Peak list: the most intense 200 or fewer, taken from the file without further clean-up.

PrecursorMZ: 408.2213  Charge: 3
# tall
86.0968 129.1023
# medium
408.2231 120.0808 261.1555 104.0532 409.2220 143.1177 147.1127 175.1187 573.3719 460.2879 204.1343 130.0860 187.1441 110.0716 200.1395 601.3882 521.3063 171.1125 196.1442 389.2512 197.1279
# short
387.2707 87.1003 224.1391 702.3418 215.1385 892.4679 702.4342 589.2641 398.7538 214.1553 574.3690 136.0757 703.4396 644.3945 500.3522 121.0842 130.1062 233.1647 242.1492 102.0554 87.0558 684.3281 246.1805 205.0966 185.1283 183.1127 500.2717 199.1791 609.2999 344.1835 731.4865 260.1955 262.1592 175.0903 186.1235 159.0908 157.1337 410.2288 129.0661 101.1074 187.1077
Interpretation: MAKEELLFGGK
Conf.: near certain, 99%
Mods: none; Elemental formula: C55H91N13O16S; Monoisotopic mass: 1221.6427 Da; Mass error: -0.6 ppm; Explained intensity: 66%; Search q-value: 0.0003; Protein match: Hexokinase-2 (HK2, P52789); Residues: 313-323; Residues the ladder does not order: M1-K3, L7-F8
Peak identities:
ion	m/z
imm. L/I	86.0968
y1-H2O	129.1023
precursor^3	408.2231
imm. F	120.0808
y3	261.1555
imm. M	104.0532
y1	147.1127
y2	204.1343
y1-NH3	130.0860
int(AK)	200.1395
y5	521.3063
imm. L/I+i	87.1003
b6	702.3418
y8	892.4679
b5	589.2641
imm. F+i	121.0842
y1-H2O+i	130.1062
imm. E	102.0554
int(FG)	205.0966
int(KEEL)	500.2717
y3+i	262.1592
a2	175.0903
y2-H2O	186.1235
imm. K	101.1074
y2-NH3	187.1077

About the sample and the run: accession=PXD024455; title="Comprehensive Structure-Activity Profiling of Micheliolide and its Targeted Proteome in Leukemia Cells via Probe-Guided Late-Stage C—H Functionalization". The sample originates from Homo sapiens. Digestion: trypsin. The instrument was Q Exactive Plus, and the fragmentation method was HCD.